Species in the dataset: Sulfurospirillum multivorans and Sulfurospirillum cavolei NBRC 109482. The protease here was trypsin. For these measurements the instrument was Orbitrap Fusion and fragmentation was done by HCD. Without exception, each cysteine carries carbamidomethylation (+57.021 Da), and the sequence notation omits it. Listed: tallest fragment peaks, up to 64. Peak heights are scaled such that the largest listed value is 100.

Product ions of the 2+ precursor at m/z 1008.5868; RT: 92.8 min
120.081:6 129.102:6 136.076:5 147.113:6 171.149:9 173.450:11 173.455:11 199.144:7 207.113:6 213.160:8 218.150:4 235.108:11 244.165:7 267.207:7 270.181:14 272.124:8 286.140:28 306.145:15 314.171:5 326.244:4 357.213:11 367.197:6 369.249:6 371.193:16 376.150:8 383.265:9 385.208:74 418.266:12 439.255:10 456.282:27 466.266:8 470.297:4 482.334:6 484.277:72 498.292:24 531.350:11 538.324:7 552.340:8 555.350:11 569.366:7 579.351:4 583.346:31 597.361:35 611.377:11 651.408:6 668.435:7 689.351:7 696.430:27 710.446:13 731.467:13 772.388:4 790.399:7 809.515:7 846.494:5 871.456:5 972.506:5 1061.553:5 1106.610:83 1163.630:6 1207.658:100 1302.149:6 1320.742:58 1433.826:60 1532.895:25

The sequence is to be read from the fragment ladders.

The precursor's neutral mass is 2015.159 Da, given m/z 1008.5868 and charge 2+.

y-ion series, C-terminus onward, starting at 19.018 (water plus a proton):
y1 147.113: +128.095 = K
y2 218.150: +71.037 = A
y4 418.266: +200.116 = a mass that would fit L/I + S, or T + V
y5 531.350: +113.084 = L/I
y7 731.467: +200.117 = a mass that would fit L/I + S, or T + V
y8 846.494: +115.027 = D
y10 1106.610: +260.116 = a mass that would fit L/I + M(+15.99), or P + Y
y11 1207.658: +101.048 = T
y12 1320.742: +113.084 = L/I
y13 1433.826: +113.084 = L/I
y14 1532.895: +99.069 = V
Interval from the last y ion to the full peptide (MH+): 483.27 = residues left unassigned

b ladder as read from the N-terminus, with a proton (1.007) as the base:
b2 199.144: +198.137 = a gap consistent with V + V
b3 314.171: +115.027 = D
b4 371.193: +57.022 = G
b5 484.277: +113.084 = L/I
b6 583.346: +99.069 = V
b7 696.430: +113.084 = L/I
b8 809.515: +113.085 = L/I

Putting the steps together: <gap 198.137>DGLVLLT<gap 260.116>D<gap 200.117>L<gap 200.116>AK. This is not a full sequence. Read L as L or I.

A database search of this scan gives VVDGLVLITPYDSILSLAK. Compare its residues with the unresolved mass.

198.137 Da is VV, whose residues add up to 198.137.
260.116 Da is PY, whose residues add up to 260.116.
200.117 Da is SI, whose residues add up to 200.116.
200.116 Da is SL, whose residues add up to 200.116.
Calculated mass 2015.155 Da; observed 2015.159 Da.

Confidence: almost certain, 99%
Annotation: y11 at 1207.66 | y10 at 1106.61 | internal VDGL at 385.21 | b5 at 484.28 | y13 at 1433.83 | y12 at 1320.74 | b6 at 583.35 | internal DGL at 286.14 | a5 at 456.28 | b7 at 696.43 | y14 at 1532.90 | b4 at 371.19 | internal GLV at 270.18 | y7 at 731.47 | y4 at 418.27 | y5 at 531.35 | a6 at 555.35 | a2 at 171.15 | internal GLVL at 383.27 | internal PYD at 376.15 | internal VDG at 272.12 | b5-H2O at 466.27 | internal LV at 213.16 | internal PYDSIL at 689.35 | b2 at 199.14 | a7 at 668.44 | b8 at 809.52 | y1-H2O at 129.10 | y1 at 147.11 | b3 at 314.17 | immonium Y at 136.08 | y8 at 846.49 | y2 at 218.15 | internal LVL at 326.24